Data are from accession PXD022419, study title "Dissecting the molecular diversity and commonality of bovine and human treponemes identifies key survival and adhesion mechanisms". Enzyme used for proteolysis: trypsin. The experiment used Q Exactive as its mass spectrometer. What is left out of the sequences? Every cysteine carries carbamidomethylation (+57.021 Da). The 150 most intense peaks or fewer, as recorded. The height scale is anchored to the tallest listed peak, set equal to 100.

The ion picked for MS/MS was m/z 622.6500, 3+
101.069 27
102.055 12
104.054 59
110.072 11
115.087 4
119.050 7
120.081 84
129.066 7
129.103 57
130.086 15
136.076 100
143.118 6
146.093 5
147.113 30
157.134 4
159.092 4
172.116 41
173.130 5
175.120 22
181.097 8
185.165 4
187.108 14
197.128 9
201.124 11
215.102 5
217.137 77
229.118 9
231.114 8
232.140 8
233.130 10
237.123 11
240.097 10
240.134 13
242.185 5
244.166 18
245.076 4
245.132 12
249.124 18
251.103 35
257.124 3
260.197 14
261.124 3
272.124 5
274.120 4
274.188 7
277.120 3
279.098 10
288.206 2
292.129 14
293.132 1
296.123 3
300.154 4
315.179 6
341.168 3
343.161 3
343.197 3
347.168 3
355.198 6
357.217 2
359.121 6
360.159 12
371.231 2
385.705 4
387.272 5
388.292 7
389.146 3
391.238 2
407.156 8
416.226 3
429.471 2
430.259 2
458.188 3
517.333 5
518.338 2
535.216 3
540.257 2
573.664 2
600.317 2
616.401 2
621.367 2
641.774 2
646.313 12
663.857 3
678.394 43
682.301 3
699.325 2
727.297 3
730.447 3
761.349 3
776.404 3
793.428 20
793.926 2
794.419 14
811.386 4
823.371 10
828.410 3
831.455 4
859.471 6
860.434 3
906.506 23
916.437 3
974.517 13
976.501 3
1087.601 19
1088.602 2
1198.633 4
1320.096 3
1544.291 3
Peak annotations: 147.113 y1, 260.197 y2, 388.292 y3, 517.333 y4, 616.401 y5, 730.447 y6, 974.517 y8, 1087.601 y9, 245.132 b2, 360.159 b3, 129.103 y1-H2O, 130.086 y1-NH3, 242.185 y2-H2O, 357.217 y6-NH3++, 1198.633 y10-NH3, 217.137 a2, 343.161 ENV internal, 359.121 DEN internal, 371.231 EKI internal, 407.156 DYQ internal, 458.188 DENV internal, 535.216 DYQQ internal, 102.055 imm. E, 104.054 imm. M, 136.076 imm. Y, 518.338 y4 iso1, 1088.602 y9 iso1
Top hit: MLDYQQLDENVEKIK [99%]
Mass error: +2.2 ppm
Bond coverage: 10 of 14
Measured neutral mass: 1864.928 Da
Likely co-fragmented peptide: YPEKQDTVIDGSFIVR (3+, m/z 623.00): 175.120 y1, 261.124 b2, 274.188 y2, 387.272 y3, 678.394 y6, 761.349 b6, 906.506 y8